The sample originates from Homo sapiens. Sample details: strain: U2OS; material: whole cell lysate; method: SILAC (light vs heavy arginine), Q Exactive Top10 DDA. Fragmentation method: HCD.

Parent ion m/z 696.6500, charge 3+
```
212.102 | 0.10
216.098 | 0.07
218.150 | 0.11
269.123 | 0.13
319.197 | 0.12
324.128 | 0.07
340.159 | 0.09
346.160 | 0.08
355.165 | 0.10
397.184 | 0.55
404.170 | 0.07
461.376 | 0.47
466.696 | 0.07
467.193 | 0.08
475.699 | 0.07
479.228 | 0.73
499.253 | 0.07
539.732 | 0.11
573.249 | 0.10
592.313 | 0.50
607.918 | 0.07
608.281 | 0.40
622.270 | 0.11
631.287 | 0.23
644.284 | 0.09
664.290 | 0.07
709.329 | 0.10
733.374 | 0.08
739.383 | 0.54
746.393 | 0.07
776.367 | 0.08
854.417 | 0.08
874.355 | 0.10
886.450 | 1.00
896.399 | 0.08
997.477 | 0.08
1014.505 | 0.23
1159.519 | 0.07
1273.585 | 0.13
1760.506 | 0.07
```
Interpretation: [Carbamyl]-M[Oxidation]ANAGPNTNGSQFFIC[Carbamidomethyl]TAK - probable, 90%
Modified residues: carbamylation on the N-terminus, oxidation on M1 and carbamidomethylation on C16
Chemical formula: C87H134N26O30S2
Monoisotopic mass: 2086.9201 Da
Share of listed intensity explained: 50%
Bond coverage: 7 of 18
Residues whose order the peaks leave open: M1-S11, A18-K19
Peak annotations:
```
212.102 | 0.10 = internal PN
216.098 | 0.07 = internal NT
218.150 | 0.11 = y2
269.123 | 0.13 = internal GPN
319.197 | 0.12 = y3
324.128 | 0.07 = ?
340.159 | 0.09 = internal NAGP
346.160 | 0.08 = ?
355.165 | 0.10 = ?
397.184 | 0.55 = ?
404.170 | 0.07 = ?
461.376 | 0.47 = ?
466.696 | 0.07 = ?
467.193 | 0.08 = ?
475.699 | 0.07 = ?
479.228 | 0.73 = y4
499.253 | 0.07 = ?
539.732 | 0.11 = ?
573.249 | 0.10 = ?
592.313 | 0.50 = y5
607.918 | 0.07 = ?
608.281 | 0.40 = ?
622.270 | 0.11 = ?
631.287 | 0.23 = ?
644.284 | 0.09 = ?
664.290 | 0.07 = ?
709.329 | 0.10 = ?
733.374 | 0.08 = ?
739.383 | 0.54 = y6
746.393 | 0.07 = ?
776.367 | 0.08 = ?
854.417 | 0.08 = ?
874.355 | 0.10 = ?
886.450 | 1.00 = y7
896.399 | 0.08 = ?
997.477 | 0.08 = y8-NH3
1014.505 | 0.23 = y8
1159.519 | 0.07 = ?
1273.585 | 0.13 = ?
1760.506 | 0.07 = ?
```